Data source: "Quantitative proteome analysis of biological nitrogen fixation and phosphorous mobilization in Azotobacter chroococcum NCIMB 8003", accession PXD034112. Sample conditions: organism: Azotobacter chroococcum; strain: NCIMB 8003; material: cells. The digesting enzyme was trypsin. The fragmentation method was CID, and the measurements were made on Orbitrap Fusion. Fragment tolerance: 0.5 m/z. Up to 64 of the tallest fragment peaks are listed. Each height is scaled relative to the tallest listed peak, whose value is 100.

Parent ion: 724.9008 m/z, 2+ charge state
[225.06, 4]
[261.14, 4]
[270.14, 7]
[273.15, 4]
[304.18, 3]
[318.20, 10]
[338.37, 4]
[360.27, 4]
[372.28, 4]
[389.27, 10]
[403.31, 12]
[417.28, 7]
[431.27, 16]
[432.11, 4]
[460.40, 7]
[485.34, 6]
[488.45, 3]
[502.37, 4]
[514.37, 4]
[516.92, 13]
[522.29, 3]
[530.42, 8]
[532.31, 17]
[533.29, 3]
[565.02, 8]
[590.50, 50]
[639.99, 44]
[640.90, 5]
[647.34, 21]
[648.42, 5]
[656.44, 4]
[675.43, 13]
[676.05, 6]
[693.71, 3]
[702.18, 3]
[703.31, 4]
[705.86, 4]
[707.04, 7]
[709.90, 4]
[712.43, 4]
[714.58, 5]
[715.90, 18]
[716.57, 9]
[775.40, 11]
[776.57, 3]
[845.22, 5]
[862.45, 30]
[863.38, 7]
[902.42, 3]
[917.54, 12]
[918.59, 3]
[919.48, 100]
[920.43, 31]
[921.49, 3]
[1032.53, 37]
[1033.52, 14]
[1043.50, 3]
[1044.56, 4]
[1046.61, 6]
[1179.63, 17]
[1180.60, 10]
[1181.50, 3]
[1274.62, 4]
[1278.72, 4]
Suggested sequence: VAVFLGSKDEVER [very strong]
Molecular formula: C64H105N17O21
Calculated monoisotopic mass: 1447.7671 Da
Share of listed intensity explained: 79%
Bonds covered: 12 of 12
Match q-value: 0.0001
Neutral mass: 1447.787 Da
Annotated peaks: 304.18 (y2 +ER); 403.31 (y3 +V); 532.31 (y4 +E); 647.34 (y5 +D); 775.40 (y6 +K); 862.45 (y7 +S); 919.48 (y8 +G); 460.40 (y8 2+); 1032.53 (y9 +L); 516.92 (y9 2+); 1179.63 (y10 +F); 590.50 (y10 2+); 1278.72 (y11 +V); 639.99 (y11 2+); 675.43 (y12 2+ +A); 270.14 (b3 +VAV); 417.28 (b4 +F); 530.42 (b5 +L); 917.54 (b9); 1046.61 (b10 +E); 1274.62 (b12 +VE); 514.37 (y4-H2O); 902.42 (y8-NH3); 656.44 (b7-H2O); 389.27 (a4); 502.37 (a5); 715.90 (prec-H2O 2+); 533.29 (y4 iso1); 648.42 (y5 iso1); 776.57 (y6 iso1); 863.38 (y7 iso1); 918.59 (b9 iso1); 920.43 (y8 iso1); 1033.52 (y9 iso1); 1180.60 (y10 iso1)